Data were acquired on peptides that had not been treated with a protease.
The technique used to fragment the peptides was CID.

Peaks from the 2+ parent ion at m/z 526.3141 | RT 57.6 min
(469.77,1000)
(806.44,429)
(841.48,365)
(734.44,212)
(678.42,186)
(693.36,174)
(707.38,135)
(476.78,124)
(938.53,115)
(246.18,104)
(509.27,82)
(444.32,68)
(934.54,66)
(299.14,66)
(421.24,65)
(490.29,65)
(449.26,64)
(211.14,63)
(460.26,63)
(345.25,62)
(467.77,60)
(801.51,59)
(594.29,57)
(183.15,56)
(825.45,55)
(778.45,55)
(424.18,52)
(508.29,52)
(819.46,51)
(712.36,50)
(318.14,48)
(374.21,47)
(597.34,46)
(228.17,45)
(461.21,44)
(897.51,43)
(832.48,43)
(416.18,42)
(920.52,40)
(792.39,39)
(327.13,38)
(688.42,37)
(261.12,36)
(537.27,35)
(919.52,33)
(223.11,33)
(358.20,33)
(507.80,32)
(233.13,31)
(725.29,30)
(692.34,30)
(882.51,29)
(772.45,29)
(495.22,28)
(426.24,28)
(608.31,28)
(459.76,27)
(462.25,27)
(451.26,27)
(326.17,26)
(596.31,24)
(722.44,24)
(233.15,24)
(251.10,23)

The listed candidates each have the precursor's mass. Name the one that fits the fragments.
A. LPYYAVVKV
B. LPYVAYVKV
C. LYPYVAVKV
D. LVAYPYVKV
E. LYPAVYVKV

Answer: A
Matches among the b and y ions: 16 for A, 13 for B, 11 for C, 8 for D and 10 for E.

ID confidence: 99%
Assignments:
246.18	y2
345.25	y3
444.32	y4
678.42	y6
841.48	y7
421.24	y7^2+
938.53	y8
469.77	y8^2+
211.14	b2
374.21	b3
537.27	b4
608.31	b5
707.38	b6
806.44	b7
934.54	b8
467.77	b8^2+
228.17	y2-H2O
183.15	a2
509.27	a4
778.45	a7
233.13	int. PY-CO
261.12	int. PY
299.14	int. YY-CO
327.13	int. YY
424.18	int. PYY
495.22	int. PYYA
594.29	int. PYYAV
693.36	int. PYYAVV